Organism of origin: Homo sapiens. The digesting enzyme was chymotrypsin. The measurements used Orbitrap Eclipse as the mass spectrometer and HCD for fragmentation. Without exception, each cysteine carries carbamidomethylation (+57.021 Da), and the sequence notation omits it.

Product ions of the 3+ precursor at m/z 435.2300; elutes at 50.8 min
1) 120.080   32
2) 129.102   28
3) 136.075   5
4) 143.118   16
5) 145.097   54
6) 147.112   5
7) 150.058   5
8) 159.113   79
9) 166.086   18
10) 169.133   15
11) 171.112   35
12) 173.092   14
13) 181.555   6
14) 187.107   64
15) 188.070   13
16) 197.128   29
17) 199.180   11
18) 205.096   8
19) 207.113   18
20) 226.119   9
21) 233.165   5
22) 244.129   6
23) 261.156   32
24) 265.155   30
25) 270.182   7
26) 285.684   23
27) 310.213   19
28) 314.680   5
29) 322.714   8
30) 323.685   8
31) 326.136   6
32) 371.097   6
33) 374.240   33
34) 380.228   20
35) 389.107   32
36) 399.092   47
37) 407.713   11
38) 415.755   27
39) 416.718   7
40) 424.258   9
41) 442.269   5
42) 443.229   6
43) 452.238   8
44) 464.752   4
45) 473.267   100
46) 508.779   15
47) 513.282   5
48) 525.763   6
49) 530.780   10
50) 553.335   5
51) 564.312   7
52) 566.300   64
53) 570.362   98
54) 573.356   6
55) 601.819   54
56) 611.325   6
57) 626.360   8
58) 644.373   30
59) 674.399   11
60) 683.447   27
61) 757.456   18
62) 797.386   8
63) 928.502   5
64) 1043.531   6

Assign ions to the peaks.
205.10: y1 +W, 573.36: y4 +VRI, 674.40: y5 +T, 415.76: y6++ +R, 473.27: y7++ +D, 530.78: y8++ +D, 566.30: y9++ +A, 601.82: y10++ +A, 173.09: b2 +TA, 244.13: b3 +A, 928.50: y7-NH3, 464.75: y7-NH3++, 1043.53: y8-NH3, 226.12: b3-H2O, 145.10: a2

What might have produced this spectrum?
TAADDRTVRIW, probability 99%

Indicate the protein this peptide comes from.
Kinesin-like protein KIF21A (KIF21A, Q7Z4S6), residues 1641 to 1651.

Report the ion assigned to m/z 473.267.
The ion at m/z 473.267 is y7++, corresponding to the last 7 residues (DRTVRIW), charge 2+.

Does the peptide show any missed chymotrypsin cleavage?
Count: 0.